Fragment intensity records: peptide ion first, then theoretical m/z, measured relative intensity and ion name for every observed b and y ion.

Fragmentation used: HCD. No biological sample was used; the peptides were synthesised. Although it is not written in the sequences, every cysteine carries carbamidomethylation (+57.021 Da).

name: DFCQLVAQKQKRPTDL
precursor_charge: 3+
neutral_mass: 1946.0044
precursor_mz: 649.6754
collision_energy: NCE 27
mass: [132.1019,263.1026,423.1333,429.2456,493.2931,551.1918,557.3224,592.8409,601.3304,642.3751,664.2759,698.9172,762.9465,842.9618]
intensity: [22,17,13,8,7,9,8,33,10,43,9,55,50,100]
ann: ["y1","b2","b3","y7^2+","y8^2+","b4","y9^2+","y10^2+","y5","y11^2+","b5","y12^2+","y13^2+","y14^2+"]

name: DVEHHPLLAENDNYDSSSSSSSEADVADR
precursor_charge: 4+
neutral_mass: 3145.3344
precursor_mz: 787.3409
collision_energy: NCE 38
mass: [175.1190,215.1026,290.1459,358.1616,361.1830,414.7036,460.2514,471.2456,481.2041,506.7642,571.2855,575.2784,618.2631,628.3069,646.3155,685.8204,742.8419,775.3581,828.3999,862.3901,881.8870,941.4839,949.4221,1012.5211,1036.4541,1123.4862,1141.5636,1210.5182,1370.6335,1484.6764]
intensity: [87,19,16,6,46,29,100,42,35,28,29,72,93,24,91,46,34,43,33,57,14,43,48,24,38,22,15,11,8,7]
ann: ["y1","b2","y2","b6^2+","y3","b7^2+","y4","b8^2+","b4","b9^2+","b10^2+","y5","b5","b11^2+","y6","b12^2+","b13^2+","y7","b7","y8","b15^2+","b8","y9","b9","y10","y11","b10","y12","b12","b13"]

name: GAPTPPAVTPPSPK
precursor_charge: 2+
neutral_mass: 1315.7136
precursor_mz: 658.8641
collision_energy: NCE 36
mass: [129.0659,147.1128,226.1186,244.1656,327.1663,331.1976,428.2504,447.2582,495.7846,525.3031,546.3084,626.3508,691.3774,725.4192,796.4564,893.5091,990.5618,1091.6095,1188.6624]
intensity: [1,2,7,17,3,2,3,28,100,57,1,19,1,9,11,41,38,4,1]
ann: ["b2","y1","b3","y2","b4","y3","y4","y9^2+","y10^2+","y5","y11^2+","y6","b8","y7","y8","y9","y10","y11","y12"]

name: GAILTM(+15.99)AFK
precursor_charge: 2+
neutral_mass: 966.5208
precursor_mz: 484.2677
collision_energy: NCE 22
mass: [129.0659,147.1128,242.1499,294.1812,307.1544,355.2340,363.6964,365.2183,420.2384,455.7570,456.2816,512.2537,603.3171,613.3014,674.3542,726.3855,821.4226,839.4695]
intensity: [12,10,81,8,1,16,8,5,81,2,4,11,1,91,2,100,3,17]
ann: ["b2","y1","b3","y2","y5^2+","b4","y6^2+","y3","y7^2+","y8^2+","b5","y4","b6","y5","b7","y6","b8","y7"]